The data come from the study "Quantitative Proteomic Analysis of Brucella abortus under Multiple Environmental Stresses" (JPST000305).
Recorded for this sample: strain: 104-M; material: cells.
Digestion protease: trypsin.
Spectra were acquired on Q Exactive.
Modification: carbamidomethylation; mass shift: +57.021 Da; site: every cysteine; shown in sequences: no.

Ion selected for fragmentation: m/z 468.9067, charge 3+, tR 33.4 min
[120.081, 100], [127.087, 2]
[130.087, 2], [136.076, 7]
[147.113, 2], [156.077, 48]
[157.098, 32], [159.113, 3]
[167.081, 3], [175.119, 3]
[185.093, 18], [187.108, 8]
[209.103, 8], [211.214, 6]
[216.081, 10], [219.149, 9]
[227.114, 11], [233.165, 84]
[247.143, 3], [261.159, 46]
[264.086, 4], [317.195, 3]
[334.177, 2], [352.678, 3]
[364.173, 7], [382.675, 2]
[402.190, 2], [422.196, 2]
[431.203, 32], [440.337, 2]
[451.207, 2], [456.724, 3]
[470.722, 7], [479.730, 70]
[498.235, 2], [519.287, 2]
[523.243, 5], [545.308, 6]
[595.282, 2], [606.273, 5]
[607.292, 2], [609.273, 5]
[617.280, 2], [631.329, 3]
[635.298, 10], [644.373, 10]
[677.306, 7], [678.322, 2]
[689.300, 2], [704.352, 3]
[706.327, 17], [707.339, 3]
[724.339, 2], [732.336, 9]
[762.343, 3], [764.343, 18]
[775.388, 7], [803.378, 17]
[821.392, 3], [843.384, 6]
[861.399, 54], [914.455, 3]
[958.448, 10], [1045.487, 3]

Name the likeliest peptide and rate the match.
LFVSPPSANQHAH
Chance of being right: 99%

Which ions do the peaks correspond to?
120.081  F immonium
156.077  y1
157.098  int(SP-CO)
159.113  int(VS-CO)
167.081  int(SP-H2O)
185.093  int(SP)
187.108  int(VS)
209.103  y2-H2O
219.149  int(FV-CO)
227.114  y2
233.165  a2
247.143  int(FV)
261.159  b2
334.177  int(FVS)
364.173  y3
382.675  y7(2+)
422.196  y8-H2O(2+)
431.203  y8(2+)
451.207  int(ANQH)
470.722  y9-H2O(2+)
479.730  y9(2+)
523.243  y10(2+)
595.282  int(PPSANQ)
606.273  y5
677.306  y6
764.343  y7
843.384  y8-H2O
861.399  y8
958.448  y9
1045.487  y10

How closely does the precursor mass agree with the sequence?
The calculated m/z equals 468.9055; accordingly, the error equals +2.6 ppm.